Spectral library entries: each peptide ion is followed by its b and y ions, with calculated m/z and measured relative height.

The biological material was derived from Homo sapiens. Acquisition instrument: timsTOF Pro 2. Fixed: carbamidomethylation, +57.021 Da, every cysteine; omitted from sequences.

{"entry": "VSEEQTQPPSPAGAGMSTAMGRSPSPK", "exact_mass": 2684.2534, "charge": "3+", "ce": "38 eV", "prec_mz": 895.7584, "mz": [942.459,802.358,1057.012,801.890,1185.562,671.383,1006.488,1121.041,674.299,653.816,1083.495,893.932,899.411,445.193,728.405,573.251,1221.555,1379.644,859.445,430.226], "intensity": [100,62,33,32,32,28,28,27,25,25,23,23,23,22,21,17,17,16,6,3], "ion": ["y20 2+","b7","y22 2+","y17 2+","y24 2+","y6","y21 2+","y23 2+","b6","y13 2+","b10","y19 2+","b8","b4","y7","b5","b25 2+","b14","y8","y8 2+"]}

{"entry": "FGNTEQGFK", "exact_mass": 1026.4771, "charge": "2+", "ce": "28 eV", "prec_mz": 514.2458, "mz": [294.181,608.304,351.203,880.416,319.140,823.394,549.230,709.352,479.261], "intensity": [100,99,88,73,72,71,50,40,28], "ion": ["y2","y5","y3","y8","b3","y7","b5","y6","y4"]}

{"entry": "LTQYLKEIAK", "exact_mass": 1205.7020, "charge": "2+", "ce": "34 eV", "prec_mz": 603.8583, "mz": [701.456,588.372,864.519,460.277,992.578,1093.625,1060.604,619.345,506.261,989.567,876.483,331.234], "intensity": [100,68,63,60,58,54,37,36,33,31,29,18], "ion": ["y6","y5","y7","y4","y8","y9","b9","b5","b4","b8","b7","y3"]}

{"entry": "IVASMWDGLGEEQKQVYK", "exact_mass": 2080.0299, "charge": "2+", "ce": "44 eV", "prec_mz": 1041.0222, "mz": [371.229,793.457,310.176,803.376,1288.588,537.303,1051.542,860.397,1416.646,1221.647,1278.669,1544.741,1393.696,1579.775], "intensity": [100,87,64,57,48,42,36,34,33,30,25,16,16,14], "ion": ["b4","y6","y2","b7","b12","y4","y8","b8","b13","y10","y11","b14","y12","y13"]}

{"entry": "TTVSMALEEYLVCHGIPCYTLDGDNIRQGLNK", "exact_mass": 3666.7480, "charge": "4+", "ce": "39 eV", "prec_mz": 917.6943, "mz": [1215.586,591.281,557.802,932.455,902.934,520.244,951.460,704.365,302.171,962.450,389.203], "intensity": [100,87,81,66,56,55,42,41,36,35,31], "ion": ["y21 2+","b6","y10 2+","y16 2+","b16 2+","b5","b17 2+","b7","b3","b9","b4"]}

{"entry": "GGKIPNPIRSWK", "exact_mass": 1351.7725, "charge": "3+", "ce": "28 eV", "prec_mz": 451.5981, "mz": [786.462,499.283,393.735,420.224,576.325,450.756,689.409,510.801,345.208,555.825,567.325,356.229,619.872,453.282,900.505,997.558], "intensity": [100,61,49,37,31,28,25,23,22,22,19,19,15,14,13,9], "ion": ["y6","y8 2+","y6 2+","y3","y4","y7 2+","y5","b10 2+","y5 2+","y9 2+","b6","b4","y10 2+","b5","y7","y8"]}

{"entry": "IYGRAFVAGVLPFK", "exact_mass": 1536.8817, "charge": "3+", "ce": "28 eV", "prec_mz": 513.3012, "mz": [712.906,631.374,807.451,731.445,391.234,504.318,708.383,404.229,354.695,660.408,294.181,830.513,935.510,366.226,561.314,603.386,696.395,1034.578,1147.662,878.488], "intensity": [100,92,92,84,82,71,56,52,47,47,43,43,42,42,28,28,27,27,23,17], "ion": ["y13 2+","y12 2+","b7","y7","y3","y4","b6","b7 2+","b6 2+","y6","y2","y8","b9","y7 2+","b5","y5","b13 2+","b10","b11","b8"]}

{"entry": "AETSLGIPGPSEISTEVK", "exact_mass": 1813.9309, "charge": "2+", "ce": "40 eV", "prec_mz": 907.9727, "mz": [1143.589,672.356,502.251,559.272,1046.536,805.430,375.224,1313.695,1426.779,769.409,826.430,1256.673,563.304,989.515], "intensity": [100,88,64,53,46,44,33,32,27,27,23,23,19,11], "ion": ["y11","b7","b5","b6","y10","y7","y3","y13","y14","b8","b9","y12","y5","y9"]}

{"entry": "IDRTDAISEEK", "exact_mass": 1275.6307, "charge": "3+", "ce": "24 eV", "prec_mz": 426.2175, "mz": [582.281,492.230,672.331,601.294,276.155,301.151,785.415,524.767,405.198,605.314,436.727,676.351,791.378,486.267,872.447,446.717], "intensity": [100,85,75,62,60,41,38,34,30,29,23,20,19,12,11,7], "ion": ["y10 2+","y4","b6","b5","y2","b5 2+","b7","y9 2+","y3","y5","b8 2+","y6","y7","b4","b8","y8 2+"]}

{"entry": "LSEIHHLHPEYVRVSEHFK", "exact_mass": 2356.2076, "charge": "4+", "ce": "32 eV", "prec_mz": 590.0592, "mz": [728.373,889.460,647.315,764.389,830.452,201.123,902.484,484.259,330.166,695.859,899.473,820.931,717.368], "intensity": [100,76,72,69,64,56,55,54,51,49,43,27,7], "ion": ["b12 2+","y14 2+","y5","y12 2+","b7","b2","y7","b8 2+","b3","y11 2+","b15 2+","y13 2+","b6"]}

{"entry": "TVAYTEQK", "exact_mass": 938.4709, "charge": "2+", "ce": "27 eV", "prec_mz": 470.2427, "mz": [739.362,404.214,272.160,275.171,505.262,668.325,838.430], "intensity": [100,30,29,23,22,21,12], "ion": ["y6","y3","b3","y2","y4","y5","y7"]}

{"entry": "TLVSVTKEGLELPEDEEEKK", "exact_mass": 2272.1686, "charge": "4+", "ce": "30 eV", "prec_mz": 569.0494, "mz": [502.233,772.870,275.208,601.356,777.362,1030.026,1003.458,314.207,404.250,558.775,906.405,936.975,980.492,215.139,500.308,915.515,887.441,1116.542,662.336,533.293,1245.584,708.349,1358.669,1157.641,1028.599], "intensity": [100,76,69,68,68,65,58,52,52,49,49,49,41,39,39,39,35,35,32,25,25,24,24,18,5], "ion": ["y8 2+","y13 2+","y2","b6","y6","y18 2+","y8","b3","y3","y9 2+","y7","y16 2+","y17 2+","b2","b5","b9","y15 2+","y9","y5","y4","y10","y12 2+","y11","b11","b10"]}

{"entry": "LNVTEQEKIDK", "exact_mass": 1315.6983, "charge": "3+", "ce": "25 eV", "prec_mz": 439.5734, "mz": [495.759,602.314,545.293,990.510,445.235,503.319,760.420,585.804,327.203,262.140,375.224,632.361,889.463,685.352], "intensity": [100,59,52,51,43,42,39,36,35,34,31,30,28,28], "ion": ["y8 2+","y10 2+","y9 2+","y8","y7 2+","y4","y6","b10 2+","b3","y2","y3","y5","y7","b6"]}

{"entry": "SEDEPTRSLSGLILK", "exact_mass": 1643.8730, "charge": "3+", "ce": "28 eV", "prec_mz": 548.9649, "mz": [592.872,779.428,714.906,217.082,544.345,657.393,260.197,332.109,1159.523,408.180,743.503,630.419], "intensity": [100,98,92,87,77,76,67,63,57,55,35,34], "ion": ["y11 2+","y14 2+","y13 2+","b2","y10 2+","y12 2+","y2","b3","b11","b7 2+","y7","y6"]}